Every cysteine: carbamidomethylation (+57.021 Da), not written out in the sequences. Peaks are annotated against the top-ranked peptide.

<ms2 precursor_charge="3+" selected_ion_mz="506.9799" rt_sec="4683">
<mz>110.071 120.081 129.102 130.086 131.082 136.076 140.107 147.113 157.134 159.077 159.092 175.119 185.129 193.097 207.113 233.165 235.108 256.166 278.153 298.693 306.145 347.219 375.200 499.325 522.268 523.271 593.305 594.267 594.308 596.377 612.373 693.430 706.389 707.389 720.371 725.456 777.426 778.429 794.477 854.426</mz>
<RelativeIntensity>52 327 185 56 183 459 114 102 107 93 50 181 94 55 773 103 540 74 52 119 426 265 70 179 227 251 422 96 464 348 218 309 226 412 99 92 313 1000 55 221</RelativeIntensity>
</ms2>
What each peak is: 129.102 y1-H2O, 130.086 y1-NH3, 147.113 y1, 298.693 y5++, 347.219 y6++, 499.325 y4, 596.377 y5, 612.373 b6, 693.430 y6, 725.456 b7, 794.477 y7
Top hit: GKLEAIITPPPAK[Propionyl]K - 40%

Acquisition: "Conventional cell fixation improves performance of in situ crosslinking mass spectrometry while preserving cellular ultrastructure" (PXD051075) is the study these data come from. The study covers Escherichia coli and Homo sapiens. Sample details: strain: A549; material: cells; treatment: 4% formaldehyde fixation; dose: 1 mM labeling reagent; time: 30 min labeling; medium: Ham's F-12K with 10% FBS. Peptides were generated by digestion with trypsin. Data were collected with HCD fragmentation on Orbitrap Eclipse.